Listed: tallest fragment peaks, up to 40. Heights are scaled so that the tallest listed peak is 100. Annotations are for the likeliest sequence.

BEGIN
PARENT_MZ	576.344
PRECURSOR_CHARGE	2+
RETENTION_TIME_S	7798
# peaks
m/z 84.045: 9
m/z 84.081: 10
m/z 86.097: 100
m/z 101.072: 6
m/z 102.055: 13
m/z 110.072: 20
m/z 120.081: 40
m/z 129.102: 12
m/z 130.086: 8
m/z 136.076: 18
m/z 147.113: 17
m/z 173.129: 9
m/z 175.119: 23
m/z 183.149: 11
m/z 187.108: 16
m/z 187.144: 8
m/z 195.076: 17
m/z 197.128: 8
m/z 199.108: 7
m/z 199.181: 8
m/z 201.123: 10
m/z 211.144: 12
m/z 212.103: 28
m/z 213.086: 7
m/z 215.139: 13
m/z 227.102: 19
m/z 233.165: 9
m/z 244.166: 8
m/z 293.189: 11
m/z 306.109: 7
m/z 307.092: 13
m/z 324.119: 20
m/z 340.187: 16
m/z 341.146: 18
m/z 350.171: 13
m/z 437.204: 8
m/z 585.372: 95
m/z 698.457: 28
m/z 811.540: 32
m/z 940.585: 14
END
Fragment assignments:
175.119 y1
585.372 y5
293.189 y5(2+)
698.457 y6
811.540 y7
940.585 y8
212.103 b2
341.146 b3
195.076 b2-NH3
324.119 b3-NH3
437.204 b4-NH3
173.129 internal IS-CO
183.149 internal LP-CO
199.108 internal PE-CO
201.123 internal IS
211.144 internal LP
227.102 internal PE
340.187 internal PEL
84.045 Imm-E-H2O
86.097 Imm-L/I
102.055 Imm-E
Call: NPELLPLISR
Reliability: 0.99
PTMs: none | Elemental formula: C52H90N14O15 | Theoretical neutral mass: 1150.6710 Da | Intensity explained: 67% | Backbone bonds with an ion: 5 of 9 | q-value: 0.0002 | Protein match: Cation efflux protein cytoplasmic domain-containing protein (CELE_ZK185.5, Q3V5H6) | Position in protein: 3-12 | Precursor neutral mass: 1150.673 Da | Order taken from the database: N1-P2, P6-S9

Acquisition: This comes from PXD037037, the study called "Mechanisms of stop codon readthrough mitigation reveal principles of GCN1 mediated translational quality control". Species listed for the study: Caenorhabditis elegans and Homo sapiens. Enzymatic digestion was performed using trypsin. MS2 spectra: HCD, acquired on Q Exactive HF.